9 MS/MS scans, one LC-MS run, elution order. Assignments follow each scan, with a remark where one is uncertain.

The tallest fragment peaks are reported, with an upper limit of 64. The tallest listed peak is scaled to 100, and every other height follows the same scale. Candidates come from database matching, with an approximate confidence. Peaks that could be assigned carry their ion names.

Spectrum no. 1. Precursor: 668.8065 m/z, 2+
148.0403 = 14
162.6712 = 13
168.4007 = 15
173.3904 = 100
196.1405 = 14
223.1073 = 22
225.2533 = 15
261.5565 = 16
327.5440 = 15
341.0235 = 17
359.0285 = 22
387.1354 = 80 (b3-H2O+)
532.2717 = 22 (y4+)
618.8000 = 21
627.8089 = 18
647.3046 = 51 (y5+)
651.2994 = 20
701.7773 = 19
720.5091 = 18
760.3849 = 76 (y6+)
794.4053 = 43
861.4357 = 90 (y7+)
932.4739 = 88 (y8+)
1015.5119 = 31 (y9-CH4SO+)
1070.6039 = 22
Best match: EQM(ox)ATLN(deam)EVER (firm)
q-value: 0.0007
Source protein: Trigger factor (tig, A0A0D8FY46)

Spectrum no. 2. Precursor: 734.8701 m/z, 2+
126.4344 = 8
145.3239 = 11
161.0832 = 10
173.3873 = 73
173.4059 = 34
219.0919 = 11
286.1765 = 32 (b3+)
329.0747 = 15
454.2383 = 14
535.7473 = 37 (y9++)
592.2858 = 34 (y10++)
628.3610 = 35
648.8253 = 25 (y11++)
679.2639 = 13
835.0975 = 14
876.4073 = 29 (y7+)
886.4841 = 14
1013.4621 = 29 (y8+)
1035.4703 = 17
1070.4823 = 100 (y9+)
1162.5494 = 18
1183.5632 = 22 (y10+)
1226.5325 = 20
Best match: TALIGHC(cam)ELQGNR (good)
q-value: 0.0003
Source protein: Phage tail sheath protein (FEAC_28460, A0A0D8FR14)

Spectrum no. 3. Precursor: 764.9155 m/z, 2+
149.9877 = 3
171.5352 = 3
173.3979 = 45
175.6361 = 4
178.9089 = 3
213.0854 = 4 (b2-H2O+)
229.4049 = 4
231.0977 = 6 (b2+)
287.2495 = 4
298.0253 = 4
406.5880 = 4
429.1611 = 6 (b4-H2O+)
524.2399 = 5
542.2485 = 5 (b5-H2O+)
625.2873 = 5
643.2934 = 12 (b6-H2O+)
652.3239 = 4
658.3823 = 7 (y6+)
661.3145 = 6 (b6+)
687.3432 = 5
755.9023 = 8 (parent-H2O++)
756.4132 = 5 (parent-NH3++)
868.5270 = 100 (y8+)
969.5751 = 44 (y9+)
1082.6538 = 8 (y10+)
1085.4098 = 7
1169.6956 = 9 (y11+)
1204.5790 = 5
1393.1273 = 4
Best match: ETESLTPISPLSVR (good)
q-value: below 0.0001
Source protein: NAD dependent epimerase/dehydratase family protein (FEAC_10160, A0A0D8FYD1)

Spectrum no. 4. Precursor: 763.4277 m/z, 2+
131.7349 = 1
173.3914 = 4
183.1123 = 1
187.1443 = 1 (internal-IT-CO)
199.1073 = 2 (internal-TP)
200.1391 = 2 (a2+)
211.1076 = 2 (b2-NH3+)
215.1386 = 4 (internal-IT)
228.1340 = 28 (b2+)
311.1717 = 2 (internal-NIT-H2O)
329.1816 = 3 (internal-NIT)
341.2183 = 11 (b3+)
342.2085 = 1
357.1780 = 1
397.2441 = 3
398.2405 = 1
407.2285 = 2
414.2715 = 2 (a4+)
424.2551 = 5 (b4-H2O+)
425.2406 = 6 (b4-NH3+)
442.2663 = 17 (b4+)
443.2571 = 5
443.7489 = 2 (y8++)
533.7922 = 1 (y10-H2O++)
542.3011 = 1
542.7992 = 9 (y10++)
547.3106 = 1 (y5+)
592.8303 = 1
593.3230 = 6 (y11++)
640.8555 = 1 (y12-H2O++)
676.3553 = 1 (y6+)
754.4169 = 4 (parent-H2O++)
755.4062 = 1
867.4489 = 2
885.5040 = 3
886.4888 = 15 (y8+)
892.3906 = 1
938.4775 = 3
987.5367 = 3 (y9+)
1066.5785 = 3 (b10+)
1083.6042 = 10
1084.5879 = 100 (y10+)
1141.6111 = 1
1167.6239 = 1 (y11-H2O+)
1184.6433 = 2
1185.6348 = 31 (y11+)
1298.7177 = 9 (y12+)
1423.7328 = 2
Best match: LNITPTPLESQ(deam)LAK (good)
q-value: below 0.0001
Source protein: Foldase protein PrsA (prsA, A0A0D8FUV8)

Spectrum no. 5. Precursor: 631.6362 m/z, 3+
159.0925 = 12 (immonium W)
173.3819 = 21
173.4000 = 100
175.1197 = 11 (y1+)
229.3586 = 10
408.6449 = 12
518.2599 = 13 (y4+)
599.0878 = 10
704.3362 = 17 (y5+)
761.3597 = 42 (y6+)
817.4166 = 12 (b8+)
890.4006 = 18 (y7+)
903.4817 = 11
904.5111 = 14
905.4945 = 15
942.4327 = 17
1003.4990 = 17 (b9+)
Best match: PVIHSPEGWEGWIDDR (good)
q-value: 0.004
Source protein: TIGR04255 family protein (FEAC_19990, A0A0D8FTL0)

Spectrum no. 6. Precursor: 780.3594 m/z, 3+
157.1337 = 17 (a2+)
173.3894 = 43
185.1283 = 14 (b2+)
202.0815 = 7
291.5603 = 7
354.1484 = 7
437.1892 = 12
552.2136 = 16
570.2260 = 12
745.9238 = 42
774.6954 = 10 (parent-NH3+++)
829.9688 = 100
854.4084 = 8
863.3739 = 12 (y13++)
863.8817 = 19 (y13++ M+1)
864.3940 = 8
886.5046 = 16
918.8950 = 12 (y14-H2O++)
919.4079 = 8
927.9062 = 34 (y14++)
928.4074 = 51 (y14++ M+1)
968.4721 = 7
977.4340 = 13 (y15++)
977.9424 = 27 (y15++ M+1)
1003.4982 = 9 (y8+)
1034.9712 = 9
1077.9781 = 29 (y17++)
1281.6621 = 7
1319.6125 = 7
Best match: ALSNVEEDYWEWHAFDTVK (good)
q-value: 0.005
Source protein: Succinate dehydrogenase flavoprotein subunit (sdhA, A0A0D8FVX5)

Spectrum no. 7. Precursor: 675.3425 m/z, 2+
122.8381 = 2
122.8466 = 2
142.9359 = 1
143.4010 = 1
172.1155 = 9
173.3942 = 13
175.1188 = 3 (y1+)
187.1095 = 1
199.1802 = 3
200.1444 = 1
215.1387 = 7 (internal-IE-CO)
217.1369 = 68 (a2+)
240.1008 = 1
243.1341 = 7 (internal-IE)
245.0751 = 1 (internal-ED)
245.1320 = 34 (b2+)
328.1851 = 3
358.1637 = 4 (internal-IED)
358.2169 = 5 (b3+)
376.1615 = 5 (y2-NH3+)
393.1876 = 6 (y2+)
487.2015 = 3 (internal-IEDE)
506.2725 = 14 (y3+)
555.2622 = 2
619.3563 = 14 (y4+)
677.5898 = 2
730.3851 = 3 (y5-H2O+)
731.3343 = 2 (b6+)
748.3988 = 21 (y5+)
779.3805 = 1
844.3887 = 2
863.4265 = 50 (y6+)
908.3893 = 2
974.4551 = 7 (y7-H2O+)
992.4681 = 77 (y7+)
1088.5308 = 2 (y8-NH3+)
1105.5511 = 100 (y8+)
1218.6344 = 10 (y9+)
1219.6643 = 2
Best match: MIIEDEILW(diox)R (good)
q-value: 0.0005
Source protein: DNA-directed RNA polymerase subunit beta' (rpoC, A0A0D8FX28)

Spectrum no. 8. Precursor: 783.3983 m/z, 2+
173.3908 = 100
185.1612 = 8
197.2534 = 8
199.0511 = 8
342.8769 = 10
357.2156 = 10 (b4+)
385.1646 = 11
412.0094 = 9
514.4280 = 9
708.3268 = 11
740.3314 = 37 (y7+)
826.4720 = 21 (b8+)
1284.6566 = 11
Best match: TAALLEQVPGM(ox)TTAF (speculative); or TAALLEQVP(ox)GMTTAF (speculative)
The site of the modification is ambiguous.

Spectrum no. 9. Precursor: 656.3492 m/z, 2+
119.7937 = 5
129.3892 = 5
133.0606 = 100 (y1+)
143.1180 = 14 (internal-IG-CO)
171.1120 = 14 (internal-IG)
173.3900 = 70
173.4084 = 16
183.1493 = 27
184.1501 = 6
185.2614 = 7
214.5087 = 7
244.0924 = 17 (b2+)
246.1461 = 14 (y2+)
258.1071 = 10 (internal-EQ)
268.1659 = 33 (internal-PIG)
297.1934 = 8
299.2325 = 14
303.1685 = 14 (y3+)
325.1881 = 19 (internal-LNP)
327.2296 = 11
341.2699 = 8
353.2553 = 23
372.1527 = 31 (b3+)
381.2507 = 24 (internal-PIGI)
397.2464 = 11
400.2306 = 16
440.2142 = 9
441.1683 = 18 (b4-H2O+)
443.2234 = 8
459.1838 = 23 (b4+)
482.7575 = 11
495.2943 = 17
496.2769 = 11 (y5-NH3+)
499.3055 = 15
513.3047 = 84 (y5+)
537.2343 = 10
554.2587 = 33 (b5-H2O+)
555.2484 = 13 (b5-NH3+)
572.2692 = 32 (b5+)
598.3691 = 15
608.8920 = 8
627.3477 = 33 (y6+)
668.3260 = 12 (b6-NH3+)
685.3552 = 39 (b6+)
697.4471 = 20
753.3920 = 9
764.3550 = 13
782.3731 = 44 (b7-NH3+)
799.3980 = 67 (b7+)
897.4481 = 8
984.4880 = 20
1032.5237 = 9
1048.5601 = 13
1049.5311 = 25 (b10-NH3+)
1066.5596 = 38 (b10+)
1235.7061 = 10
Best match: NEQSLLNPIGIN (firm)
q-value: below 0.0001
Source protein: Phage tail sheath protein (FEAC_28460, A0A0D8FR14)

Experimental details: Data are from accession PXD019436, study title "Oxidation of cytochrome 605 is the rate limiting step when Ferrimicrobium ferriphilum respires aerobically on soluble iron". The specimen is from Ferrimicrobium acidiphilum DSM 19497. Experimental condition: run type: fraction series; strain: DSM 19497; material: cells; fraction: basic reverse phase fraction 09. The peptides result from digestion with trypsin. Spectra were recorded on Orbitrap Fusion using HCD fragmentation.